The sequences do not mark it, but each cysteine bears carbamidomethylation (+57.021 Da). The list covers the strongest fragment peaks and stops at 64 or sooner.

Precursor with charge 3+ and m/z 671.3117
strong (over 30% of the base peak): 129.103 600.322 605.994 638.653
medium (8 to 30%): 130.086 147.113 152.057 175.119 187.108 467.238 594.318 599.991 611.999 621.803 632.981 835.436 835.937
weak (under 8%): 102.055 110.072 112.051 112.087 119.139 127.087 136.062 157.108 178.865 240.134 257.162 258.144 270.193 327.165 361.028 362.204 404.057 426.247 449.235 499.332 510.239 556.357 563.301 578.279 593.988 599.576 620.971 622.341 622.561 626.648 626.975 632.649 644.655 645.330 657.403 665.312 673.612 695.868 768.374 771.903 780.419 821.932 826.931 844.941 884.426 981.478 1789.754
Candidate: RLSS(ph)LRAS(ph)TSKSESSQK
Estimated confidence: 60%
Other possibilities: RLS(ph)SLRAS(ph)TSKSESSQK (confidence 30%)
Localization is not certain.
From protein: Small ribosomal subunit protein eS6 (RPS6, P62753)
Protein positions: 233-249
Peak labels under the best match:
- 147.113: y1
- 362.204: y3
- 449.235: y4
- 578.279: y5
- 665.312: y6
- 981.478: y9
- 270.193: b2
- 129.103: y1-H2O
- 130.086: y1-NH3
- 257.162: y2-H2O
- 258.144: y2-NH3
- 695.868: y13-H3PO4²⁺
- 127.087: b2-NH3²⁺
- 426.247: b4-H3PO4
- 467.238: b8-H3PO4²⁺
- 884.426: b16-H3PO4²⁺
- 638.653: prec-H3PO4³⁺
- 102.055: immonium E
- 112.087: immonium R-NH3

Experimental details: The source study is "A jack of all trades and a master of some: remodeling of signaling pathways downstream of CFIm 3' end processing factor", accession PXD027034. Biological source: Homo sapiens. Sample conditions: material: cultured cells (cell line). The peptides were measured on Q Exactive HF.